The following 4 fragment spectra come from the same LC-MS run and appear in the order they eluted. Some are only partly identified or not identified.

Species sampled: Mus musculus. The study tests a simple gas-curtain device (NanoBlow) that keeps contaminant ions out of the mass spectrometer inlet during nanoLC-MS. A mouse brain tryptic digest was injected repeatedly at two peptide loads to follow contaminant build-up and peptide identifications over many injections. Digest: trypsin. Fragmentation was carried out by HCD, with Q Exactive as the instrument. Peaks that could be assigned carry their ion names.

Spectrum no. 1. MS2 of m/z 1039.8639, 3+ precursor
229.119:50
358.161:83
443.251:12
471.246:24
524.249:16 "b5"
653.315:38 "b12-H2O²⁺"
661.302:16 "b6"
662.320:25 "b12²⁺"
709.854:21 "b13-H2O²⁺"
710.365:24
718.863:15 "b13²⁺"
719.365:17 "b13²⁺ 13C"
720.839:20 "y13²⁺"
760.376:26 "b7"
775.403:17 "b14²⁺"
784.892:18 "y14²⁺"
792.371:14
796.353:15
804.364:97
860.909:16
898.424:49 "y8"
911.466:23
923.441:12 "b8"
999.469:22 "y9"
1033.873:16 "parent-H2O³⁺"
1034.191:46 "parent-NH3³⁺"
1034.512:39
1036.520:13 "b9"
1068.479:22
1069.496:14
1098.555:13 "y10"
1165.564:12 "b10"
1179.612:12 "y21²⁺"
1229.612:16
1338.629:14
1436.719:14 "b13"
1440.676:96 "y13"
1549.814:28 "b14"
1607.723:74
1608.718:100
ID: ALSDHHVYLEGTLLKPNMVTPGHAC[+57.0215]TQK
P(correct): 90%
Calculated mass: 3116.5536 Da
Share of listed intensity explained: 47%
Neutral mass: 3116.570 Da
Another precursor seems to contribute: VEELPGDNGVEFTQDDSVK (2+), giving b2 229.119 | b3 358.161 | b4 471.246 | y7 792.371 | y9 1068.479 | y15 1607.723

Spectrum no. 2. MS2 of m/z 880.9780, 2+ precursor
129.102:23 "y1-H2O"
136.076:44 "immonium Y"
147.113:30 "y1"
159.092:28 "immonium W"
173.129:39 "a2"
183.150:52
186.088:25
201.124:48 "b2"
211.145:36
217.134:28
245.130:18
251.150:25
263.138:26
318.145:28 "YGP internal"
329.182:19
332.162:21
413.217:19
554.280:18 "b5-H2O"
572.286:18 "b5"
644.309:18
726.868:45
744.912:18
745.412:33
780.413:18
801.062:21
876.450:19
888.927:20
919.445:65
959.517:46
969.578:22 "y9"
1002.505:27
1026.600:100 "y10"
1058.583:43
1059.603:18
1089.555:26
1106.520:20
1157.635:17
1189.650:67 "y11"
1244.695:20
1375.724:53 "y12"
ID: SIGQWYGPNTVAQVLK
P(correct): 90%
Calculated mass: 1759.9257 Da
Share of listed intensity explained: 41%
Protein match: Cysteine protease ATG4B (Atg4b, Q8BGE6)
Neutral mass: 1759.941 Da

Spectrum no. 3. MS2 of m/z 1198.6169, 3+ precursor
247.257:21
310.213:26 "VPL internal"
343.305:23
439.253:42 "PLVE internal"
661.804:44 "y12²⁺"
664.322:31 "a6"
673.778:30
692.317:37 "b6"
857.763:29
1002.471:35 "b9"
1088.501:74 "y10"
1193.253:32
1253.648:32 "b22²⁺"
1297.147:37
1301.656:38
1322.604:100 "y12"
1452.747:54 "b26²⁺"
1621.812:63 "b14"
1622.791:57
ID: [-17.0265]-QC[+57.0215]IVAHPVNPPYYVPLVELVPHPETAPATMDR
P(correct): 60%
Neutral mass: 3592.829 Da

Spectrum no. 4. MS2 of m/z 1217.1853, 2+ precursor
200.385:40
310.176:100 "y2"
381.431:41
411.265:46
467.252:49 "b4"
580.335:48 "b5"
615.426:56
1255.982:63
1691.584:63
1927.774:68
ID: [-17.0265]-QLEILQQQLLHEQALLLEYK
P(correct): 60%
Neutral mass: 2432.356 Da